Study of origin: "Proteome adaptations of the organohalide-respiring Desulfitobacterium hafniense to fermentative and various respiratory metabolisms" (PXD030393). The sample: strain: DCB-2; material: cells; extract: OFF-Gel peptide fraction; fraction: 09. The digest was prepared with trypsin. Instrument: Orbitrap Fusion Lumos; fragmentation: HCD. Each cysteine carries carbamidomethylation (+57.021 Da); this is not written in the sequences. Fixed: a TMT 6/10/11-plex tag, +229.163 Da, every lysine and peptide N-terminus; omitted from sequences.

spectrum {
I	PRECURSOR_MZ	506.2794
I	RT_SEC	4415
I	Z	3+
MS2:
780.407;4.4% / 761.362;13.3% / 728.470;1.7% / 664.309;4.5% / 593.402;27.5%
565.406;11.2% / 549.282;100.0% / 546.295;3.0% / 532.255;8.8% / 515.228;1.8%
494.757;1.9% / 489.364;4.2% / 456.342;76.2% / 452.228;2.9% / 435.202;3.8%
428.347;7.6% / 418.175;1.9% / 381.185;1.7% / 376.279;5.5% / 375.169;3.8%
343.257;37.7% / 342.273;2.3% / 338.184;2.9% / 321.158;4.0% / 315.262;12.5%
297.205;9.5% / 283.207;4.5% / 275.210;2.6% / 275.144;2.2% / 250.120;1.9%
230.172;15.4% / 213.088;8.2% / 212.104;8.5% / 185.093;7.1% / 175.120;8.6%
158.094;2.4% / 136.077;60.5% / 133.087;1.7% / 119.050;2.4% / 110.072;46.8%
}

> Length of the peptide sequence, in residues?
The peptide has 10 residues.

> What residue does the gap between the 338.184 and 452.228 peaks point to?
The residue matching the gap of 114.044 is asparagine (N), residue mass 114.043.

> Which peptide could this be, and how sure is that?
IIHYPDPNYR
ID confidence: 0.99

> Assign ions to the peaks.
175.120  y1 +R
338.184  y2 +Y
452.228  y3 +N
549.282  y4 +P
275.144  y4^2
664.309  y5 +D
761.362  y6 +P
381.185  y6^2
343.257  b1 +I
456.342  b2 +I
593.402  b3 +H
297.205  b3^2
158.094  y1-NH3
321.158  y2-NH3
435.202  y3-NH3
532.255  y4-NH3
315.262  a1
428.347  a2
565.406  a3
185.093  internal-PD-CO
212.104  internal-PN
213.088  internal-PD
375.169  internal-PNY
110.072  imm(H)
136.077  imm(Y)
230.172  whole tag